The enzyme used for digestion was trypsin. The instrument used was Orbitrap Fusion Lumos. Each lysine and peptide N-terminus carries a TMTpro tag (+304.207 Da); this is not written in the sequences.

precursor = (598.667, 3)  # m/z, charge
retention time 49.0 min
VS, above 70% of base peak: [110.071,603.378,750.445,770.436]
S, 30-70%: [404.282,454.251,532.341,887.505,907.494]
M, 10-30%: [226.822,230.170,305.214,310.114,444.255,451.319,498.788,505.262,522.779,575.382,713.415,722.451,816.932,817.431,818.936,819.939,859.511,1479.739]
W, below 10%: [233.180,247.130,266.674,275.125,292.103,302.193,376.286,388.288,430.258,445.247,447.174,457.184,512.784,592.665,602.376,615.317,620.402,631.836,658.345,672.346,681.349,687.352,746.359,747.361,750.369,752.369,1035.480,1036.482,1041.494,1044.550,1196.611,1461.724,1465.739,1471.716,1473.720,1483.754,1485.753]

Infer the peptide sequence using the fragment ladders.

Precursor at m/z 598.667 and 3+, hence neutral mass 1792.979 Da.

The y series goes from the C-terminus, and its starting value is water plus a proton (19.018):
y1 451.319: +432.301 = K(+304.21)
y3 713.415: +262.096 = tentatively D + F, or M + M, order unknown
y4 770.436: +57.021 = G
y5 907.494: +137.058 = H
y6 1044.550: +137.056 = H
Step from the last y ion to MH+: 749.44 = a gap of unknown composition

b ladder from the N-terminus, baseline proton = 1.007:
b1 404.282: +403.275 = V with the terminal +304.21
b2 532.341: +128.059 = Q
b3 603.378: +71.037 = A
b4 750.445: +147.067 = F
b5 887.505: +137.060 = H
b? 1196.611: +309.106 = a gap of unknown composition
Gap from the last b ion to MH+ - H2O: 579.36 = tentatively F + K(+304.21), order unknown

From b 1196.611, y 713.415 and the neutral mass: 115.03 = D
From b 1196.611, y 451.319 and the neutral mass: 147.06 = F

The spectrum matches VQAFHHGDFK, whose calculated mass is 1792.987 Da.

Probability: 0.99
Ions assigned:
750.45 b4+
770.44 y4+
110.07 imm. H
603.38 b3+
454.25 y5++
887.51 b5+
532.34 b2+
404.28 b1+
907.49 y5+
722.45 a4+
859.51 a5+
451.32 y1+
713.42 y3+
444.26 b5++
310.11 internal-HGD
305.21 cleaved tag
522.78 y6++
575.38 a3+
275.13 internal-HH
376.29 a1+
1044.55 y6+
512.78 b6++
592.67 p-H2O+++
457.18 internal-HGDF
445.25 y5-H2O++
447.17 internal-HHGD
687.35 y9-NH3++
247.13 internal-HH-CO
631.84 y8++
1196.61 b8+
672.35 b9++